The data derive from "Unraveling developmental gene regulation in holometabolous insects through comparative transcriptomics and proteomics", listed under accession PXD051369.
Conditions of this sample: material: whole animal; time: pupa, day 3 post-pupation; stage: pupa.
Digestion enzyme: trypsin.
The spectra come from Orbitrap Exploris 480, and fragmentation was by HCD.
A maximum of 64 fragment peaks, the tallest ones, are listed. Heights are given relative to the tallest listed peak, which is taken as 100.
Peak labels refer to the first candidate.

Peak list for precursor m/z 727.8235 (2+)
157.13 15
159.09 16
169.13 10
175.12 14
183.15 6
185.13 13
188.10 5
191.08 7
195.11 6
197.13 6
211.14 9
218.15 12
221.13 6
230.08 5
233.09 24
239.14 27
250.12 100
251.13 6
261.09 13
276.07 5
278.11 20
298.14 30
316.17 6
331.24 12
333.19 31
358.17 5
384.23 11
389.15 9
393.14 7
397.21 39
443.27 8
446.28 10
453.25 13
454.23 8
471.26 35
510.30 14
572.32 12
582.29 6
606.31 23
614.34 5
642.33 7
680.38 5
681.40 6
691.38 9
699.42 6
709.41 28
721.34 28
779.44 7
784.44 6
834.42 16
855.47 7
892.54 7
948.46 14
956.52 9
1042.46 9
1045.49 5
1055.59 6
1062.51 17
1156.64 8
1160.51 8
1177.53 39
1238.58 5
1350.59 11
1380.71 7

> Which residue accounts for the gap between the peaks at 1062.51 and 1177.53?
The difference is 115.02, which corresponds to aspartate (D), residue mass 115.03.

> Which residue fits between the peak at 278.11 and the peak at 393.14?
A gap of 115.03 fits aspartate (D), residue mass 115.03.

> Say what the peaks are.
{"333.19": "y2", "446.28": "y3", "606.31": "y4", "721.34": "y5", "834.42": "y6", "948.46": "y7", "1062.51": "y8", "1177.53": "y9", "278.11": "b2", "393.14": "b3", "316.17": "y2-NH3", "1045.49": "y8-NH3", "1160.51": "y9-NH3", "261.09": "b2-NH3", "250.12": "a2", "230.08": "int. DN", "276.07": "int. DC[Carbamidomethyl]", "389.15": "int. LDC[Carbamidomethyl]", "159.09": "imm W"}

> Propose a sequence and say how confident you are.
1) NYDNNLDC[Carbamidomethyl]LWK, 99%

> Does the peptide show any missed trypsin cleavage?
No missed cleavages.